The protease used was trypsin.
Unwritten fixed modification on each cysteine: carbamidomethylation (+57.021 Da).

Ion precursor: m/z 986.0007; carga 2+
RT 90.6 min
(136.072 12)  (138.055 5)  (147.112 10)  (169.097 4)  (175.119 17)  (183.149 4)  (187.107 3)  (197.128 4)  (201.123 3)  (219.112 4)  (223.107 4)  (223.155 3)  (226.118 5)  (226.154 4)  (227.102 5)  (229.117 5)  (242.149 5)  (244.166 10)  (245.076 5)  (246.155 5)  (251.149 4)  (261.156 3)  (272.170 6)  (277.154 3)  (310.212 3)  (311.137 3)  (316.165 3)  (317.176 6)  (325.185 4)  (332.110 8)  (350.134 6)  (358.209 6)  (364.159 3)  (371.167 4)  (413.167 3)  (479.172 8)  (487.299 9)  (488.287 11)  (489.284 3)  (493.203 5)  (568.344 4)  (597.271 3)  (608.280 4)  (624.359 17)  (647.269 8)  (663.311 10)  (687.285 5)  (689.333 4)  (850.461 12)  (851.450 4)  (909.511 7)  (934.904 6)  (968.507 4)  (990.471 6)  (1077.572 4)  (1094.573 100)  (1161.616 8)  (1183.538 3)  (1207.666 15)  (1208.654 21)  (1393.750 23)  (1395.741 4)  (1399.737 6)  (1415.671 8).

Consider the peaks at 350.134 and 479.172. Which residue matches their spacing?
Here the gap is 129.038, a match for glutamate (E) with its residue mass of 129.043.

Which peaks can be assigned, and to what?
VS-H2O internal 169.10
y1 175.12
VS internal 187.11
EV-CO internal 201.12
PE internal 227.10
EV internal 229.12
DE internal 245.08
VIP internal 310.21
SDE internal 332.11
b3 350.13
IPF internal 358.21
PEH internal 364.16
b4 479.17
y4 487.30
PFPEH internal 608.28
y5 624.36
b6-H2O 647.27
y7 850.46
y9 1094.57
y10 1207.67
y12 1393.75

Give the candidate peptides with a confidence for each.
FSDEVSVIPFPEHPSKR
Certainty: 0.99
Other possibilities: none found